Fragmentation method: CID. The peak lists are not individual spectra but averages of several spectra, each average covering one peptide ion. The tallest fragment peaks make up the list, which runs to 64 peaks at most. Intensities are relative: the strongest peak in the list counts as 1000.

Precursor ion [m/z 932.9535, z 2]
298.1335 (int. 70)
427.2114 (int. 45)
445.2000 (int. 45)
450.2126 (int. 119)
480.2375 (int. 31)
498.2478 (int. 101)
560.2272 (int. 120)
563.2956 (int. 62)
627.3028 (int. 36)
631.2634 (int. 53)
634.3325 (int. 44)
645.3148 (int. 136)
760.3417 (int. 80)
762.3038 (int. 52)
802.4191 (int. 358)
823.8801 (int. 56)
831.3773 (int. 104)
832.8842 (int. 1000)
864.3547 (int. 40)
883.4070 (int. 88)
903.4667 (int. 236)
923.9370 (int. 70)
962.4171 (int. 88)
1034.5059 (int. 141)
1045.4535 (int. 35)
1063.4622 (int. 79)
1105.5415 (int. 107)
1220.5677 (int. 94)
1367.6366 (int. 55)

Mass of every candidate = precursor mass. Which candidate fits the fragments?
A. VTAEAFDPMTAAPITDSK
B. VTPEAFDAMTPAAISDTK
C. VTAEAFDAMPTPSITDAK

B. The counts of b and y ions that match are 10 for A, 18 for B and 3 for C.

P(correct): 99%
Peak labels: [(298.13, "int PEA"), (427.21, "b4"), (445.20, "int PEAF"), (450.21, "y4"), (480.24, "b5-H2O"), (498.25, "b5"), (560.23, "int PEAFD"), (563.30, "y5"), (627.30, "b6-H2O"), (631.26, "int PEAFDA"), (634.33, "y6"), (645.31, "b6"), (760.34, "b7"), (802.42, "y8"), (823.88, "y16-H2O++"), (831.38, "b8"), (832.88, "y16++"), (883.41, "y17++"), (903.47, "y9"), (923.94, "prec-H2O++"), (962.42, "b9"), (1034.51, "y10"), (1045.45, "b10-H2O"), (1063.46, "b10"), (1105.54, "y11"), (1220.57, "y12"), (1367.64, "y13")]